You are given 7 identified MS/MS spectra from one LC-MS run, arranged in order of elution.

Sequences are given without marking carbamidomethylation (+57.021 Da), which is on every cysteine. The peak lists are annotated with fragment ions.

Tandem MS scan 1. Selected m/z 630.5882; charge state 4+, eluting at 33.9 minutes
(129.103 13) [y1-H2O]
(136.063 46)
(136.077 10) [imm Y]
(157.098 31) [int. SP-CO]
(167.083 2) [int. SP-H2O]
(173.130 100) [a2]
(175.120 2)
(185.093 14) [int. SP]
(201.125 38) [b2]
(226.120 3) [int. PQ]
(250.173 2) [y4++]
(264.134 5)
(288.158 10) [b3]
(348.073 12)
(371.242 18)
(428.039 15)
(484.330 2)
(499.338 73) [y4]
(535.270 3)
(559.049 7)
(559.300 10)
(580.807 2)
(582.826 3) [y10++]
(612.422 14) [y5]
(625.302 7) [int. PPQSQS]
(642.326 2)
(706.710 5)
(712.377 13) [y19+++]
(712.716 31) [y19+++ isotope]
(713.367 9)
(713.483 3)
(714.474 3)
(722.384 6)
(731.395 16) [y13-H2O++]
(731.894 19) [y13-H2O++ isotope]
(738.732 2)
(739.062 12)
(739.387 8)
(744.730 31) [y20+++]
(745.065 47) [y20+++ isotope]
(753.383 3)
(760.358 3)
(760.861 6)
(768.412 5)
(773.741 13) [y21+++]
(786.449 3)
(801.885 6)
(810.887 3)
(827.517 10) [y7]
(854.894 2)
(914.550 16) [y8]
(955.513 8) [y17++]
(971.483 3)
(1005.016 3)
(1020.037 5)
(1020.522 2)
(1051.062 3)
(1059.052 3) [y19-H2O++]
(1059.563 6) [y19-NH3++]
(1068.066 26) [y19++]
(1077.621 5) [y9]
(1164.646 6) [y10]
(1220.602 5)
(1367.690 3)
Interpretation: SLSPPQSQSKLSDSYSNTLPVRK
ID confidence: high, 90%
Not ruled out: none close
Error: +8.3 ppm
Share of listed intensity explained: 71%
Source protein: BAR/IMD domain-containing adapter protein 2 (BAIAP2, Q9UQB8)
Order taken from the database: S1-L2, P5-Q6, S7-D13, N17-T18, P20-K23

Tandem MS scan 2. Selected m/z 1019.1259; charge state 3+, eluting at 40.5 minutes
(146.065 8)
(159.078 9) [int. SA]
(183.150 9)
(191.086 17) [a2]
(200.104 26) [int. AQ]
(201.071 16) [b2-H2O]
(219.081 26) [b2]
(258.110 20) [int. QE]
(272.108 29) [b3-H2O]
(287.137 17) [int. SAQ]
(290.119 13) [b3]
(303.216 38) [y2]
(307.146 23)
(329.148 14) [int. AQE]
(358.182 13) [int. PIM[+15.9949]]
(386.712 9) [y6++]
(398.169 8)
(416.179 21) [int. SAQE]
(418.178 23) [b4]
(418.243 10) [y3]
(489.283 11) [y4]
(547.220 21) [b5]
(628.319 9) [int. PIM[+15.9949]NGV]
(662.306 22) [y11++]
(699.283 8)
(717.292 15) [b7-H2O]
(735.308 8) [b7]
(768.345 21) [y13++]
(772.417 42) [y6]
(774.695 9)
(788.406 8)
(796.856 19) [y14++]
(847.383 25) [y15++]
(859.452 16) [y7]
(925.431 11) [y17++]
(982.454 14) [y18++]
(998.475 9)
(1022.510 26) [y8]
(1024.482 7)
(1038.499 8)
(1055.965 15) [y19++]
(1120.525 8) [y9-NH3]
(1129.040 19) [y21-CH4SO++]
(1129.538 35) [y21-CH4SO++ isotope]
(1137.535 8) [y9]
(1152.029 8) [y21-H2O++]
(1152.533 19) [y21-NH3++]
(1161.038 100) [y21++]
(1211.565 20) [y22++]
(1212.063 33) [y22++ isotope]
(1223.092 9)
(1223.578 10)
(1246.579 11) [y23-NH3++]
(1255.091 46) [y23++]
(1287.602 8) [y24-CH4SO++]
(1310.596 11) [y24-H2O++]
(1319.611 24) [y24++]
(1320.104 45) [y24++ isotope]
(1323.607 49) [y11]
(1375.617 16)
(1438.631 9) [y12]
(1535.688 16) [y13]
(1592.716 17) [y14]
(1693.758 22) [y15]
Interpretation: MSAQESTPIM[+15.9949]NGVTGPDGEDYSPWADRK
ID confidence: very high, 99%
Not ruled out: none close
Error: +7.3 ppm
Share of listed intensity explained: 89%
Source protein: BAR/IMD domain-containing adapter protein 2 (BAIAP2, Q9UQB8)
Order taken from the database: M1-S2, P8-I9, G12-V13, G18-E19, P23-W24, R27-K28

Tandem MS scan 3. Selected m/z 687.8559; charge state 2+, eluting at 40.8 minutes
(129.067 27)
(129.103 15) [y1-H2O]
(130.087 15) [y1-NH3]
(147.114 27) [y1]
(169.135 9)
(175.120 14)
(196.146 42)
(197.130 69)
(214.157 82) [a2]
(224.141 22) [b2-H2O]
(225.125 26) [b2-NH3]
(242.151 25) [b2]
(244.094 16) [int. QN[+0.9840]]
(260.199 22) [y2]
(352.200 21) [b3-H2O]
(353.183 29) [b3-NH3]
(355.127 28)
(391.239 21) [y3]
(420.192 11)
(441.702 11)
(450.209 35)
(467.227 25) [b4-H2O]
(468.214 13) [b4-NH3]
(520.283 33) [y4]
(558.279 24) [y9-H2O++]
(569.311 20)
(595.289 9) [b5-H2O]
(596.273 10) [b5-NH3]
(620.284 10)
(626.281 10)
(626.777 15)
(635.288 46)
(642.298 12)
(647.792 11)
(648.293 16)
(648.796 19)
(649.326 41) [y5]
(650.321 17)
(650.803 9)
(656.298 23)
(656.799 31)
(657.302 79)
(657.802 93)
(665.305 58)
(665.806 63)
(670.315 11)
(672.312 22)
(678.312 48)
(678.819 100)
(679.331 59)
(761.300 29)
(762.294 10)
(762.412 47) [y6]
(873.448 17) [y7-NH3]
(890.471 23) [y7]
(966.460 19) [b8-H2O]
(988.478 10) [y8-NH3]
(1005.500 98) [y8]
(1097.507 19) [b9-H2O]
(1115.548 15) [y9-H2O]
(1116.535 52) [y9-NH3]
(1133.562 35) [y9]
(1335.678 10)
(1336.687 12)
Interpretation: QIQN[+0.9840]QLEEMLK
ID confidence: very high, 99%
Not ruled out: none close
Error: +8.1 ppm
Share of listed intensity explained: 43%
Source protein: BAR/IMD domain-containing adapter protein 2 (BAIAP2, Q9UQB8)
Order taken from the database: Q1-I2

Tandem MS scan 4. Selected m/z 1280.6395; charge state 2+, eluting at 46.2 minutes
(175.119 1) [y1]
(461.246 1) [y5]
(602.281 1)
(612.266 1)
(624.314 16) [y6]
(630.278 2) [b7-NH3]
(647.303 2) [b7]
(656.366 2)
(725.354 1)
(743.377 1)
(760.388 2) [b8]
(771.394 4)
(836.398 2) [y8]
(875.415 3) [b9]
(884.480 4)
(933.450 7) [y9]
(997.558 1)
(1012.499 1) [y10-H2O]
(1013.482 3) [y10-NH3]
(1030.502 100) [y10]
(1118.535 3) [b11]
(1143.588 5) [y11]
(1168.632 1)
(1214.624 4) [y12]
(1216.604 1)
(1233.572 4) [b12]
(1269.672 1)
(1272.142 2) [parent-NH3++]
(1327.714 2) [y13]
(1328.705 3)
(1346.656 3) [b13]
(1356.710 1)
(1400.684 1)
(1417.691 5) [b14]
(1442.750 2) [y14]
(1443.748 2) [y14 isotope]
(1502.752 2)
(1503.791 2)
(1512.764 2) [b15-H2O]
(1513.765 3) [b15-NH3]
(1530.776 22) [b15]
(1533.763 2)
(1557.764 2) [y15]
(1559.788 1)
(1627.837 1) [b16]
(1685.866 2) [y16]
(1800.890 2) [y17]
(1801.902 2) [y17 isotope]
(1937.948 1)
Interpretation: SSSTGNLLDKDDLAIPPPDYGAASR
ID confidence: very high, 99%
Not ruled out: none close
Error: +7.5 ppm
Share of listed intensity explained: 86%
Source protein: BAR/IMD domain-containing adapter protein 2 (BAIAP2, Q9UQB8)
Order taken from the database: S1-L7, P18-D19, G21-S24

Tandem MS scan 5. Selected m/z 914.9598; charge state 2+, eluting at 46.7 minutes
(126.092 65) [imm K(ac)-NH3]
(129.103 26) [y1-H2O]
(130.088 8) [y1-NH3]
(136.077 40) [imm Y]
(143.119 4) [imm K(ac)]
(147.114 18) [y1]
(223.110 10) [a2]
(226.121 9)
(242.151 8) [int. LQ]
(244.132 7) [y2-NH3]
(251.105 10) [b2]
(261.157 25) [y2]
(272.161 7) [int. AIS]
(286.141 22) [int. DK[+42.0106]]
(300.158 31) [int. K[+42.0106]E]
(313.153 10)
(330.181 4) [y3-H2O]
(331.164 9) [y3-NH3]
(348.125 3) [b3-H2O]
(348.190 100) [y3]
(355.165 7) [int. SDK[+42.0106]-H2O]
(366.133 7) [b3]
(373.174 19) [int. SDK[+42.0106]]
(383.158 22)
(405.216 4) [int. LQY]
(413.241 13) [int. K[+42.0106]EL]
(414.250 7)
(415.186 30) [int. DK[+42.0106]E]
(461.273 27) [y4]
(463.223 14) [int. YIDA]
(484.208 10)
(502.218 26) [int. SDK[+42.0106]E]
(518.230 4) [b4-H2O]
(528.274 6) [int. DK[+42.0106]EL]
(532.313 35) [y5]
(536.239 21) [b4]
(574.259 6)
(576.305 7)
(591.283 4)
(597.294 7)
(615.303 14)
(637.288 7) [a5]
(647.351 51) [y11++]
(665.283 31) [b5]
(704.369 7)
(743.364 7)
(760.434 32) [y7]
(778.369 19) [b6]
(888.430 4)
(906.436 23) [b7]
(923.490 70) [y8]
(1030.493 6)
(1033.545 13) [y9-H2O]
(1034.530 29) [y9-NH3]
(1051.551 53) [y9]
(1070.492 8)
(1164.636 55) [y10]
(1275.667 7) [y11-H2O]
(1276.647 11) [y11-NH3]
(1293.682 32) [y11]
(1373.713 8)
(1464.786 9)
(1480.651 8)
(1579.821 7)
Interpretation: YSDK[+42.0106]ELQYIDAISNK
ID confidence: high, 90%
Not ruled out: [+42.0106]-YSDKELQYIDAISNK (very low, 5%)
The doubt is over which residue is modified.
Error: +8.7 ppm
Share of listed intensity explained: 87%
Source protein: BAR/IMD domain-containing adapter protein 2 (BAIAP2, Q9UQB8)
Order taken from the database: Y1-S2, I9-D10

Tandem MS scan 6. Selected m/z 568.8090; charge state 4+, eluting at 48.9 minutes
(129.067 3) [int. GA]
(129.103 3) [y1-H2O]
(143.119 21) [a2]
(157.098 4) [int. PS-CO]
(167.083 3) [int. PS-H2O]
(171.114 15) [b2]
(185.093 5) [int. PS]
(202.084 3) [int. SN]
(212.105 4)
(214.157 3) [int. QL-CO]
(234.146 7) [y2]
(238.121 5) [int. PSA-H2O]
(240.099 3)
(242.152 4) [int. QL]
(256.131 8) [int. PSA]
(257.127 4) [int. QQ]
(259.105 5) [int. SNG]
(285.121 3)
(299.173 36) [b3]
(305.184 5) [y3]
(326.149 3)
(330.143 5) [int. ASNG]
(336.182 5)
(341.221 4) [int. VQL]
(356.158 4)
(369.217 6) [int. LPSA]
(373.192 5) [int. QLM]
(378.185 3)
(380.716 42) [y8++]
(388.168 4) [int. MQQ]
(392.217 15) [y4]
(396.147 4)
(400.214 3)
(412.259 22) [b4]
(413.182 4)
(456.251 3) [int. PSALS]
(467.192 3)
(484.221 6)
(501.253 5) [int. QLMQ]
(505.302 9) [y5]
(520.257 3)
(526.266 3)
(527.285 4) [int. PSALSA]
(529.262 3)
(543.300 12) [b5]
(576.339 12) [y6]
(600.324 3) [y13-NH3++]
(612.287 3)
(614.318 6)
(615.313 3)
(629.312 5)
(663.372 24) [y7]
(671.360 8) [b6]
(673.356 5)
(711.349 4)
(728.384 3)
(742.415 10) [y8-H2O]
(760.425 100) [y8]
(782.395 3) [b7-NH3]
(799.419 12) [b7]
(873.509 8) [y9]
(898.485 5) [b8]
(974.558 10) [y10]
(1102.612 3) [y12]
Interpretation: AVQLMQQVASNGATLPSALSASK
ID confidence: very high, 99%
Not ruled out: none close
Error: +7.7 ppm
Share of listed intensity explained: 85%
Source protein: BAR/IMD domain-containing adapter protein 2 (BAIAP2, Q9UQB8)
Order taken from the database: A1-V2, A9-N11, G12-A13, S22-K23

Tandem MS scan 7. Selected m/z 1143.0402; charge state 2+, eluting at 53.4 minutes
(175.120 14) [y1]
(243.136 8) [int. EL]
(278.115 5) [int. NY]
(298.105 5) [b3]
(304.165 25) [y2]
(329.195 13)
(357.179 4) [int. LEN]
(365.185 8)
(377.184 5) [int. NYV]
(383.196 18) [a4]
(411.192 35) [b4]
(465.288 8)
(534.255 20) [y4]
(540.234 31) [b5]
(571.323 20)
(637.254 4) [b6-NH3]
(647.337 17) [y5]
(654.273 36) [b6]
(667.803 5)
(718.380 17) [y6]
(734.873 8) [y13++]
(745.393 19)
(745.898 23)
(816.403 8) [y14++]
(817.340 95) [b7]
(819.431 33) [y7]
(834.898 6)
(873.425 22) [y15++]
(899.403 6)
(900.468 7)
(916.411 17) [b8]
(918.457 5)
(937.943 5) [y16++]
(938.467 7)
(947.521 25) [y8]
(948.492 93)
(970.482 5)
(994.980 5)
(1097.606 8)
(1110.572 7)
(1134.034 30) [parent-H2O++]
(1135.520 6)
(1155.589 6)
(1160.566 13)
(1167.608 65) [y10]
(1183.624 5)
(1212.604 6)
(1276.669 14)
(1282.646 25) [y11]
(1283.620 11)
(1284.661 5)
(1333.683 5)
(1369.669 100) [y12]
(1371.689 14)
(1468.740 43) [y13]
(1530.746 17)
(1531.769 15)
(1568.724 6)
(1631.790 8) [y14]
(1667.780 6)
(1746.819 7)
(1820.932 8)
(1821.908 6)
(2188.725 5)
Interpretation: [-17.0265]-QGELENYVSDGYKTALTEER
ID confidence: very high, 99%
Not ruled out: none close
Error: +7.1 ppm
Share of listed intensity explained: 65%
Source protein: BAR/IMD domain-containing adapter protein 2 (BAIAP2, Q9UQB8)
Order taken from the database: Q1-E3, G11-Y12, T17-E18

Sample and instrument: Species: Homo sapiens. The peptides come from proteins digested with trypsin. For these spectra the fragmentation method was HCD.